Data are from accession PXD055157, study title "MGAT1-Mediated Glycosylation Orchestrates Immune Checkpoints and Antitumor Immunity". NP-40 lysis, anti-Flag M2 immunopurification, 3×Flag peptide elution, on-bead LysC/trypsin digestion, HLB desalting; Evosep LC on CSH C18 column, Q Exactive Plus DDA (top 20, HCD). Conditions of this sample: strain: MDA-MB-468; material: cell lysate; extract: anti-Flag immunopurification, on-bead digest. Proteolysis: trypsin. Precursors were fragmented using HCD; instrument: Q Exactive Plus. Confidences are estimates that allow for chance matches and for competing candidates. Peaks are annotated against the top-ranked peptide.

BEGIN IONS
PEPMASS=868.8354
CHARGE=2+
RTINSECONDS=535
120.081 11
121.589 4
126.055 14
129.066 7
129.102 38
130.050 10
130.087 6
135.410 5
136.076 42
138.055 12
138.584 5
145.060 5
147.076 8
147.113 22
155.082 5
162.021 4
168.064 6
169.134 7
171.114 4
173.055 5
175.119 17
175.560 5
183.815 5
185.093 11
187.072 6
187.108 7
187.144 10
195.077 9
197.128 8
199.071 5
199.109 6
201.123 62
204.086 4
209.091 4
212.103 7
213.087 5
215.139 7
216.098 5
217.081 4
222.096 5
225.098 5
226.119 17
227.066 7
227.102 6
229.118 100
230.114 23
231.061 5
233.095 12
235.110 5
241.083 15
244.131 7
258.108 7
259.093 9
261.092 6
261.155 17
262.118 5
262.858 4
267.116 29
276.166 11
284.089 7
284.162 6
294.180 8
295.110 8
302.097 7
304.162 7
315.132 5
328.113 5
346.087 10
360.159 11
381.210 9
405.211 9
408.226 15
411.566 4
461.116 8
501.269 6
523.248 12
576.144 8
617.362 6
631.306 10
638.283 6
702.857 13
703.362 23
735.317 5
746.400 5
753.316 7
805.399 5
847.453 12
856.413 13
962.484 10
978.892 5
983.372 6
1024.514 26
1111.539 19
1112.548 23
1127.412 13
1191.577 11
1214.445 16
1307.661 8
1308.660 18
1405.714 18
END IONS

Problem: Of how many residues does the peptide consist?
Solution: 15 residues in total.

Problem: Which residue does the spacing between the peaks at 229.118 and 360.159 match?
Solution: The residue mass of methionine (M) is 131.040, which matches the gap of 131.041.

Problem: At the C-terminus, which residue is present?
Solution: K, lysine.

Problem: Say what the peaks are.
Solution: 120.081 = immonium F, 129.102 = y1-H2O, 130.087 = y1-NH3, 136.076 = immonium Y, 147.113 = y1, 201.123 = a2, 229.118 = b2, 244.131 = y2-NH3, 261.155 = y2, 346.087 = internal DDD, 360.159 = b3, 408.226 = y3, 461.116 = internal DDDD, 523.248 = y4, 638.283 = y5, 753.316 = y6, 983.372 = y8, 1127.412 = y10, 1214.445 = y11

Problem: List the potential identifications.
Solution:
1. VEMYSGSDDDDDFNK [99%]

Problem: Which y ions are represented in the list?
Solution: y1, y2, y3, y4, y5, y6, y8, y10 and y11.

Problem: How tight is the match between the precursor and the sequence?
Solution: +2.5 ppm, based on a calculated m/z of 868.8332.